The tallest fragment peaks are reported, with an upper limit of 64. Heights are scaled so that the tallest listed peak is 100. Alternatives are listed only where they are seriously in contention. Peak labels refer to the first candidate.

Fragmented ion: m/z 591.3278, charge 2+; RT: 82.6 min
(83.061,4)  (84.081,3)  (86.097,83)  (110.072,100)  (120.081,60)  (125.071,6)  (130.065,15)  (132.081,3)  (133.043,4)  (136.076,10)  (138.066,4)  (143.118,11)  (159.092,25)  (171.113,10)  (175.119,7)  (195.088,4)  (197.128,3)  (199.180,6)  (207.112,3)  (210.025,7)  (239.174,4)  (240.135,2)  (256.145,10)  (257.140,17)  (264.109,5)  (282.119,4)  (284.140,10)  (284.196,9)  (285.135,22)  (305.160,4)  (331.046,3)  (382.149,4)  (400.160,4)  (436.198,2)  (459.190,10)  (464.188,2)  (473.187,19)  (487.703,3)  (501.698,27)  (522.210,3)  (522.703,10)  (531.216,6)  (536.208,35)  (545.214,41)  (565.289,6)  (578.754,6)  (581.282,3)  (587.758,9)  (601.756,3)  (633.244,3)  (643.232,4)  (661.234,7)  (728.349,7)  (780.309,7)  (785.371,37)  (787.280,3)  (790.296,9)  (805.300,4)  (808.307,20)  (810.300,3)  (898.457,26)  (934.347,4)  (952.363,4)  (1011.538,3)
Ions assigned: 175.119 [y1], 565.289 [y4], 728.349 [y5], 785.371 [y6], 898.457 [y7], 1011.538 [y8], 171.113 [b2], 284.196 [b3], 305.160 [y2-NH3], 143.118 [a2], 86.097 [L/I immonium], 120.081 [F immonium], 136.076 [Y immonium], 159.092 [W immonium]
Putative IDs:
- GLIIGYGWFR (high)
PTMs: none
Monoisotopic mass: 1180.6393 Da
Matched intensity: 38%
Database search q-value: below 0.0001
Precursor neutral mass: 1180.641 Da

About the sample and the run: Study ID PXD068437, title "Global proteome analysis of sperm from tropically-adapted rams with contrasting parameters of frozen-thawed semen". The analysed material came from Ovis aries. Sample details: strain: hair sheep. Proteins were proteolysed with trypsin. Mass spectrometer: Q Exactive Plus.